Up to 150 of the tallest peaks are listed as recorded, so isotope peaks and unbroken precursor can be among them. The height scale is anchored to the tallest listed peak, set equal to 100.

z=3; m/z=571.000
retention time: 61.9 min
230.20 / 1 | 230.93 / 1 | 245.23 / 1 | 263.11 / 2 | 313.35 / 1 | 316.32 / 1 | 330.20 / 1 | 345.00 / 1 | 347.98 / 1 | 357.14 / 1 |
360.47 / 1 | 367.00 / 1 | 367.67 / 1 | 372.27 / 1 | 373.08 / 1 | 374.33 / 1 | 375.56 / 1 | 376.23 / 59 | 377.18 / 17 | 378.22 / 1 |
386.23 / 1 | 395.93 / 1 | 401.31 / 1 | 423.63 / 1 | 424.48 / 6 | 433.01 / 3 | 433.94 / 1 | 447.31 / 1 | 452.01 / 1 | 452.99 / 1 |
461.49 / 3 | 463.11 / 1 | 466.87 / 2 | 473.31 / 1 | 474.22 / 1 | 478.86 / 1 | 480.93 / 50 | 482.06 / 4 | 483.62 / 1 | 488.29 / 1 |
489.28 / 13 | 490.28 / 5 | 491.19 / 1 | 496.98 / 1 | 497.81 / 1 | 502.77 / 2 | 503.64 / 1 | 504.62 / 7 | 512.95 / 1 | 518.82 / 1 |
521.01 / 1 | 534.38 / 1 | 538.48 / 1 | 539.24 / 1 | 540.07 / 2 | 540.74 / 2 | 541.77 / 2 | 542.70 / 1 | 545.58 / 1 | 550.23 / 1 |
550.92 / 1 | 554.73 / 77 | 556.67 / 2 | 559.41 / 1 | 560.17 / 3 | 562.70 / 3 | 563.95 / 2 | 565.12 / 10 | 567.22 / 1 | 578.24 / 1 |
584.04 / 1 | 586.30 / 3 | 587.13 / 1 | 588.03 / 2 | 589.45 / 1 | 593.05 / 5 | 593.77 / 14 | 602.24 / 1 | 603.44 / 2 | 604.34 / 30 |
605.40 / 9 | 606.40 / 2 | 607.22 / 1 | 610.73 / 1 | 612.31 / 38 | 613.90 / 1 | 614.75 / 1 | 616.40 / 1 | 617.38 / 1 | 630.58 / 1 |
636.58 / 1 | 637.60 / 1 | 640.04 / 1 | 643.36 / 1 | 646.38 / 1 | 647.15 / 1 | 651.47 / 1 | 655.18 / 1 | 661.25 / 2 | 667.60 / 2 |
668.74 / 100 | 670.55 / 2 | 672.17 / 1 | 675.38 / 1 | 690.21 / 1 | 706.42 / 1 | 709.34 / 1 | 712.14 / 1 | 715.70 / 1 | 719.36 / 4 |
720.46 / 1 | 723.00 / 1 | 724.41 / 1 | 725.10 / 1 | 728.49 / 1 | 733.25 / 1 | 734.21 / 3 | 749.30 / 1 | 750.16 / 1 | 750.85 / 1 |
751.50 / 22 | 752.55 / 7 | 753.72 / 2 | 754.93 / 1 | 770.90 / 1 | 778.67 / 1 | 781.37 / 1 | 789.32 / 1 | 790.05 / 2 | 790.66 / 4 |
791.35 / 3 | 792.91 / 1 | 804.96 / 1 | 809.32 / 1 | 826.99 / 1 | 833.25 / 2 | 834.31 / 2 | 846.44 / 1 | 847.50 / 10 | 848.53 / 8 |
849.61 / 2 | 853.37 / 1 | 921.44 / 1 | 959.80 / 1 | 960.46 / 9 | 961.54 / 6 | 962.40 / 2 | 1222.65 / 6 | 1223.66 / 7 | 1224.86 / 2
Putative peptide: [TMT6plex]-DLGGFAGLFDLK[TMT6plex]
Conf.: firm
Formula: C75[13C]8H129N15[15N]2O21
Theoretical neutral mass: 1709.9758 Da
Matched intensity: 75%
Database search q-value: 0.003
Source protein: Trifunctional purine biosynthetic protein adenosine-3 (GART, P22102)
Species: Homo sapiens
Precursor neutral mass: 1709.978 Da
Peptide ends: one end was not made by the enzyme
Residues whose order the peaks leave open: D1-F5
Explained peaks:
  376.23 y1+
  377.18 y1+ M+1
  424.48 b7++
  433.01 y5++
  461.49 y6++
  480.93 b8++
  489.28 y2+
  490.28 y2+ M+1
  554.73 b9++
  565.12 prec-H2O+++
  586.30 y3-H2O+
  587.13 y3-H2O+ M+1
  604.34 y3+
  605.40 y3+ M+1
  612.31 b10++
  668.74 b11++
  719.36 b5+
  720.46 b5+ M+1
  751.50 y4+
  752.55 y4+ M+1
  790.66 b6+
  847.50 b7+ or y5-NH3+
  960.46 b8+
  961.54 b8+ M+1
  1222.65 b10+

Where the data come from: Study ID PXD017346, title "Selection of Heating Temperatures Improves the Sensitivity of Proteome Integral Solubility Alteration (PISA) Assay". The sample comes from Homo sapiens. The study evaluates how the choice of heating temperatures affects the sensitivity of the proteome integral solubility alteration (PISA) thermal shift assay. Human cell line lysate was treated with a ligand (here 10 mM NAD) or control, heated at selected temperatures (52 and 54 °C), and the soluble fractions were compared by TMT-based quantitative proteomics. Recorded for this sample: material: cell line lysate. Proteins were digested with trypsin. Spectra from Orbitrap Fusion, fragmentation method CID. Low-resolution MS/MS; allow 0.5 m/z on fragment masses.